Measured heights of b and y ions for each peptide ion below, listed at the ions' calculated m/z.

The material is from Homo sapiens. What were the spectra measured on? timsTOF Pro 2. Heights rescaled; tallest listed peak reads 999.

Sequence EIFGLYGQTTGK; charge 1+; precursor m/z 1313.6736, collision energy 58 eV
447.224	943	b4
534.288	802	y5
560.308	718	b5
591.310	915	y6
723.371	886	b6
754.373	915	y7
867.457	999	y8
908.451	408	b8
924.479	394	y9
1009.499	422	b9
1071.547	183	y10
1110.547	971	b10
1167.568	155	b11
1184.631	408	y11

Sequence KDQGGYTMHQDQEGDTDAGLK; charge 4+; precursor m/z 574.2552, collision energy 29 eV
260.197	458	y2
317.218	326	y3
325.151	278	b6²⁺
372.188	389	b3
388.255	534	y4
388.693	416	y8²⁺
429.209	402	b4
486.231	389	b5
503.282	950	y5
509.724	326	b9²⁺
573.753	243	b10²⁺
574.757	555	y11²⁺
604.330	652	y6
631.267	479	b11²⁺
649.294	270	b6
695.296	999	b12²⁺
719.357	700	y7
750.342	90	b7
759.818	583	b13²⁺
776.378	909	y8
788.328	375	b14²⁺
823.360	389	y15²⁺
881.382	166	b8
905.421	333	y9
953.879	389	b17²⁺
1018.441	83	b9
1261.527	146	b11

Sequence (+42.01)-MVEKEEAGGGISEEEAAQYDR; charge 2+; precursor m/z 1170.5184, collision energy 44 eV
453.209	999	y3
530.264	561	b4
659.307	648	b5
723.342	350	y6
788.349	911	b6
852.385	421	y7
859.387	946	b7
1197.502	701	y10

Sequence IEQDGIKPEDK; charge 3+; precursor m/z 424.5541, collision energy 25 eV
262.140	355	y2
391.182	187	y3
392.714	144	b7²⁺
393.721	124	y7²⁺
451.235	76	y8²⁺
486.219	107	b4
488.235	766	y4
515.264	258	y9²⁺
543.241	138	b5
563.275	184	b10²⁺
579.786	999	y10²⁺
616.330	387	y5
729.414	36	y6
784.420	112	b7
786.436	387	y7
901.463	527	y8
1029.521	49	y9

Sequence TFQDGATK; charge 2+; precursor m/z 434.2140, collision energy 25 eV
248.160	53	y2
249.123	64	b2
319.198	63	y3
376.219	134	y4
491.246	207	y5
492.209	84	b4
549.230	55	b5
619.305	999	y6
620.267	14	b6
721.315	60	b7
766.373	192	y7

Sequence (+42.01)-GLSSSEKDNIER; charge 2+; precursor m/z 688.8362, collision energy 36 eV
300.155	690	b3
387.187	832	b4
474.219	429	b5
646.315	209	y5
731.357	800	b7
903.453	131	y7
990.485	769	y8
1077.517	999	y9
1202.554	68	b11

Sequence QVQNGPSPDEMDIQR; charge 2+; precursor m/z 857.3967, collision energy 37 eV
303.178	298	y2
356.193	806	b3
416.262	806	y3
470.236	517	b4
527.257	210	b5
531.289	342	y4
662.329	386	y5
711.342	815	b7
791.372	535	y6
1003.451	999	y8
1052.464	307	b10
1187.536	543	y10
1244.558	412	y11
1358.600	359	y12
1486.659	175	y13
1539.674	184	b14

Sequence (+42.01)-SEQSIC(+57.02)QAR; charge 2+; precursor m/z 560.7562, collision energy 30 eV
246.156	85	y2
259.092	24	b2
374.215	133	y3
387.151	98	b3
474.183	169	b4
534.245	999	y4
587.267	20	b5
647.329	289	y5
734.361	728	y6
862.420	352	y7
946.393	100	b8
991.463	22	y8

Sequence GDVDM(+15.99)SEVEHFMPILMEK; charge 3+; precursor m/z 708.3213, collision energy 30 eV
387.151	462	b4
520.280	370	y4
573.296	497	y9²⁺
730.417	127	y6
750.261	347	b7
751.873	254	y12²⁺
795.389	185	y13²⁺
868.906	294	y14²⁺
924.404	260	b16²⁺
926.420	999	y15²⁺
975.954	364	y16²⁺
1145.585	150	y9

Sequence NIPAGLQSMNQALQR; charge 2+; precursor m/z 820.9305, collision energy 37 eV
303.178	609	y2
325.187	729	b3
396.224	500	b4
416.262	340	y3
453.246	440	b5
487.299	999	y4
566.330	490	b6
694.388	669	b7
729.400	599	y6
781.420	779	b8
860.441	629	y7
912.461	220	b9
947.473	829	y8
1026.504	250	b10
1075.531	639	y9
1154.562	110	b11
1188.615	210	y10
1225.599	100	b12
1245.637	200	y11
1316.674	559	y12
1413.727	569	y13
1466.742	100	b14

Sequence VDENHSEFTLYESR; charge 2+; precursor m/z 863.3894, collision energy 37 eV
554.257	219	y4
595.247	570	b5
667.341	999	y5
768.389	272	y6
811.322	280	b7
958.390	377	b8
1059.438	219	b9
1131.532	412	y9
1268.591	254	y10
1335.585	289	b11

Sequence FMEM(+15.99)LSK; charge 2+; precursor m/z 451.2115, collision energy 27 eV
234.145	110	y2
279.116	136	b2
347.229	196	y3
408.159	77	b3
494.264	225	y4
555.194	252	b4
623.307	999	y5
668.278	30	b5
754.347	889	y6
755.310	145	b6